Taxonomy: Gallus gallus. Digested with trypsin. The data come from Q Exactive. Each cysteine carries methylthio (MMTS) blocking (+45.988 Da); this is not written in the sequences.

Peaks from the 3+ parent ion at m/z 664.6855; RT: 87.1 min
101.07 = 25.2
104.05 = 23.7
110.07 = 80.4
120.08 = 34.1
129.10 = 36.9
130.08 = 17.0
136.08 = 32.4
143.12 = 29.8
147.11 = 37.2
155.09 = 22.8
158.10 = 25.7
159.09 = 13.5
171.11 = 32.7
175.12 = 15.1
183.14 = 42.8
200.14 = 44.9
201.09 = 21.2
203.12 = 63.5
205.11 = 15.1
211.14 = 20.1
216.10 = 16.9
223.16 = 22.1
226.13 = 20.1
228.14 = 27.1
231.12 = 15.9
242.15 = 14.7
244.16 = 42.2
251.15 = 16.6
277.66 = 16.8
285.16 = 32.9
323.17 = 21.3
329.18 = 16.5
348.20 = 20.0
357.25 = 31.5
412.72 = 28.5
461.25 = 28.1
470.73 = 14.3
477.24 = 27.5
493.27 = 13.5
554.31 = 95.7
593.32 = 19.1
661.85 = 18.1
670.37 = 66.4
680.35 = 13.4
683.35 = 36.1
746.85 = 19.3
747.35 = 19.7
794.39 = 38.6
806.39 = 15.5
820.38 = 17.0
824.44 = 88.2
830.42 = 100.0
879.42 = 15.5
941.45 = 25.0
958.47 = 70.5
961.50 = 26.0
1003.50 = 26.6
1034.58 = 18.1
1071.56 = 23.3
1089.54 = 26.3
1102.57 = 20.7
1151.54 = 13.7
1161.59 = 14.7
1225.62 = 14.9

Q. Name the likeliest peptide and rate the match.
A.
* PLHPPGAPGPLQFEPQGPR (secure)

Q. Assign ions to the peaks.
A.
immonium H	110.07
immonium F	120.08
y1	175.12
int. LQ	242.15
y5^2	277.66
int. PPGA	323.17
b3	348.20
b9^2	412.72
b10^2	461.25
y8-H2O^2	470.73
int. PPGAPG	477.24
y5	554.31
y12^2	661.85
b7	670.37
y6	683.35
b9	824.44
y7	830.42
y8-NH3	941.45
y8	958.47
b11	1034.58
y9	1071.56
y11	1225.62

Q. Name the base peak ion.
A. m/z 830.42 = y7; the last 7 residues (FEPQGPR), charge 1+.